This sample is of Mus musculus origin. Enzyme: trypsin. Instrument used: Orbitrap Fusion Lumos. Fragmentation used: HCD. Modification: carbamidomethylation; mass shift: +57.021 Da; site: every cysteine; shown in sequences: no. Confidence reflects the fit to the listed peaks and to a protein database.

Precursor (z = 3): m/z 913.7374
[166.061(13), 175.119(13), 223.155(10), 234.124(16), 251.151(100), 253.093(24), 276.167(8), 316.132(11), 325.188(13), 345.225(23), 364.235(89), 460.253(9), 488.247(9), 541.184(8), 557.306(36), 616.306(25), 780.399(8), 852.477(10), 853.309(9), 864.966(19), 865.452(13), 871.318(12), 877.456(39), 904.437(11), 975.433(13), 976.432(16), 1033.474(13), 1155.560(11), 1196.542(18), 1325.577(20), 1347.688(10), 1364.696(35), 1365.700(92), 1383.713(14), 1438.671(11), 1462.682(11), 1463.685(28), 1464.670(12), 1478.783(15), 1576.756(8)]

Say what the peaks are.
175.119 = y1 | 253.093 = b2 | 276.167 = y2 | 541.184 = b4 | 616.306 = y5 | 853.309 = b7-H2O | 871.318 = b7 | 904.437 = y7 | 1033.474 = y8 | 1196.542 = y9 | 1325.577 = y10 | 1438.671 = y11

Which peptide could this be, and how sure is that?
DHCQWGSPFSVIEYECKPNETR (near certain)

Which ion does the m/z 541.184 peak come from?
m/z 541.184 is b4: the first 4 residues (DHCQ), charge 1+.

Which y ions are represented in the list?
y1, y2, y5, y7, y8, y9, y10 and y11.

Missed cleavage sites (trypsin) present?
Missed cleavages: none.